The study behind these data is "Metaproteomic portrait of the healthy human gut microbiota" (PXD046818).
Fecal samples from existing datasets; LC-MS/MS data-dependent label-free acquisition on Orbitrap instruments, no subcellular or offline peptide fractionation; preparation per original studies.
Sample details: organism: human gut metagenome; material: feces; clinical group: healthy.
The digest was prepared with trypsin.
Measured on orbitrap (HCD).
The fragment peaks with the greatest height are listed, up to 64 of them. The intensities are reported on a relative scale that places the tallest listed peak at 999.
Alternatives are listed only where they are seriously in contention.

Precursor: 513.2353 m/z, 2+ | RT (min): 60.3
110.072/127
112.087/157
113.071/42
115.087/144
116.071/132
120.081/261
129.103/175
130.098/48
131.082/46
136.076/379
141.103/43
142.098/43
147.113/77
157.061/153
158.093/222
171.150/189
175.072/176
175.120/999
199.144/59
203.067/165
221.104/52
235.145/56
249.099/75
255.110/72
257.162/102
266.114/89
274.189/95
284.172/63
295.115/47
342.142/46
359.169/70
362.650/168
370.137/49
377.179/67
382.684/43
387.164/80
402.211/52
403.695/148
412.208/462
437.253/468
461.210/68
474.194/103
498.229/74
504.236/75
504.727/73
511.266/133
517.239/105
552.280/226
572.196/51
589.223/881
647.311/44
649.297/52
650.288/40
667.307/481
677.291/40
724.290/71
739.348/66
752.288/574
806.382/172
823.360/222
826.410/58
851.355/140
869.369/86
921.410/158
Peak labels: {"175.120": "y1+ +R", "274.189": "y2+ +V", "437.253": "y3+ +Y", "552.280": "y4+ +D", "667.307": "y5+ +D", "412.208": "y6++ +R", "203.067": "b2+ +SD", "359.169": "b3+ +R", "474.194": "b4+ +D", "589.223": "b5+ +D", "295.115": "b5++", "752.288": "b6+ +Y", "851.355": "b7+ +V", "158.093": "y1-NH3+", "257.162": "y2-NH3+", "649.297": "y5-H2O+", "806.382": "y6-NH3+", "403.695": "y6-NH3++", "921.410": "y7-NH3+", "461.210": "y7-NH3++", "342.142": "b3-NH3+", "572.196": "b5-NH3+", "175.072": "a2+", "724.290": "a6+", "823.360": "a7+", "504.236": "precursor-H2O++", "504.727": "precursor-NH3++", "387.164": "int DRD", "112.087": "immonium R-NH3", "136.076": "immonium Y"}
ID: SDRDDYVR 99%
Formula: C41H64N14O17 | Monoisotopic mass: 1024.4574 Da | Matched intensity: 70% | Backbone bonds with an ion: 6 of 7 | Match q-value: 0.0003